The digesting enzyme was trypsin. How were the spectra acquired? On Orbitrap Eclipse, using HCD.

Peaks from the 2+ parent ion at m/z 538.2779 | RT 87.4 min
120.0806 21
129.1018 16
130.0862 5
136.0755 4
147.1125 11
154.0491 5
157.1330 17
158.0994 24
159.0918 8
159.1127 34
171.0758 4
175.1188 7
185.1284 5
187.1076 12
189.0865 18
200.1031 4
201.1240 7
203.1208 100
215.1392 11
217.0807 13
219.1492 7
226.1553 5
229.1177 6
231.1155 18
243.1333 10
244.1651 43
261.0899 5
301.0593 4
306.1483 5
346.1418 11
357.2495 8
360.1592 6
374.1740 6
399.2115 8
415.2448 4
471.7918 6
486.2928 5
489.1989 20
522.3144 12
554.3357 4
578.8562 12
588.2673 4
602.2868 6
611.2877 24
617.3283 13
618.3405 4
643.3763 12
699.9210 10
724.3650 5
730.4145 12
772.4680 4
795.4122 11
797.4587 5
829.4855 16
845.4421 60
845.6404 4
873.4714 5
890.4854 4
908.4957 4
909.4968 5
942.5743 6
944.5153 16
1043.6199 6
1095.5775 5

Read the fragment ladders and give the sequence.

At charge 2+, a precursor m/z of 538.2779 gives a neutral mass of 1074.541 Da.

y series | from C-terminus | start H2O + H+ (19.018):
y1 147.1125: +128.0947 = K
y2 244.1651: +97.0526 = P
y3 357.2495: +113.0844 = L/I
y4 486.2928: +129.0433 = E
y5 617.3283: +131.0355 = M
y6 730.4145: +113.0862 = L/I
y7 845.4421: +115.0276 = D
y8 944.5153: +99.0732 = V
The last y ion falls 131.03 short of MH+, which corresponds to M

For the b series, read from the N-terminus and start from a proton (1.007):
b2 231.1155: +230.1082 = a gap (could be E + T, or M + V, in either order)
b3 346.1418: +115.0263 = D

Matched peptide: MVDIMELPK. Calculated mass: 1074.545 Da. Telling L from I takes more than these masses.

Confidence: 99%
Peaks accounted for:
y1-H2O	129.1018
y1-NH3	130.0862
y1	147.1125
a2	203.1208
y2-H2O	226.1553
b2	231.1155
y2	244.1651
b3	346.1418
y3	357.2495
internal-DIM	360.1592
internal-IME	374.1740
y4	486.2928
internal-DIME	489.1989
y5	617.3283
y6	730.4145
y7	845.4421
y8	944.5153
Likely also present: SVMAQWLAIPDHSR [z=3] - y1 175.1188, b2 187.1076, y3 399.2115, y5 611.2877, y7 795.4122, y8 908.4957